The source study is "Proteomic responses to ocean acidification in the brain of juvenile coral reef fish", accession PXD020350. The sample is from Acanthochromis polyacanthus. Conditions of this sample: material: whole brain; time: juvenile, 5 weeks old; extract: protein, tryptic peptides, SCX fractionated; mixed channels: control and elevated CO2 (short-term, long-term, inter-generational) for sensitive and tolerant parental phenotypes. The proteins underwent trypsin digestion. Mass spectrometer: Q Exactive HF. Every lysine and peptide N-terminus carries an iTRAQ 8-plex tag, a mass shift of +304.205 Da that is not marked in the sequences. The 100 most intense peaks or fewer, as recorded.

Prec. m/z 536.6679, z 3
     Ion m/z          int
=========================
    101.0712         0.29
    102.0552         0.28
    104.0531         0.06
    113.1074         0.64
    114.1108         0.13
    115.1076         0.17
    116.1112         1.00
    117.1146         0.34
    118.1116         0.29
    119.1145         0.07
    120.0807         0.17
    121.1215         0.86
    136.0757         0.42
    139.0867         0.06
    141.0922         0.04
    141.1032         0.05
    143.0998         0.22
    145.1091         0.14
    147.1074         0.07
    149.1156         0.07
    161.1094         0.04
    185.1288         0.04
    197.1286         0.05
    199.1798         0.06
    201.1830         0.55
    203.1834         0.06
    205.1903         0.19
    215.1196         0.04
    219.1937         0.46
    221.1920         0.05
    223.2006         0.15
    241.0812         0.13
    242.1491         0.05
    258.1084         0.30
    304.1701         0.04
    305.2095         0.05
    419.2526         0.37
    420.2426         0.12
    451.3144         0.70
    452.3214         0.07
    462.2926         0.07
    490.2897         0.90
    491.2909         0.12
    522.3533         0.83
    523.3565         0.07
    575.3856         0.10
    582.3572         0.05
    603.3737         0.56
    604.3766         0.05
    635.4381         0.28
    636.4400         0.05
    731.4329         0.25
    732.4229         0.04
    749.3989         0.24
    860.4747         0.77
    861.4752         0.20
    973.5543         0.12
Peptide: NALQELLAK
Certainty: 99%
Formula: C58[13C]14H126N18[15N]2O20 | Precursor error: -3.0 ppm | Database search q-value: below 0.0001 | Stretches of unproven order: none
Annotated peaks: 101.0712: immonium Q, 102.0552: immonium E, 113.1074: reporter, 114.1108: reporter, 115.1076: reporter, 116.1112: reporter, 117.1146: reporter, 118.1116: reporter, 119.1145: reporter, 121.1215: reporter, 185.1288: int AL, 242.1491: int LQ, 258.1084: int QE, 305.2095: intact tag, 419.2526: b1, 451.3144: y1, 452.3214: y1 13C, 462.2926: a2, 490.2897: b2, 491.2909: b2 13C, 522.3533: y2, 523.3565: y2 13C, 575.3856: a3, 603.3737: b3, 604.3766: b3 13C, 635.4381: y3, 636.4400: y3 13C, 731.4329: b4, 860.4747: b5, 861.4752: b5 13C, 973.5543: b6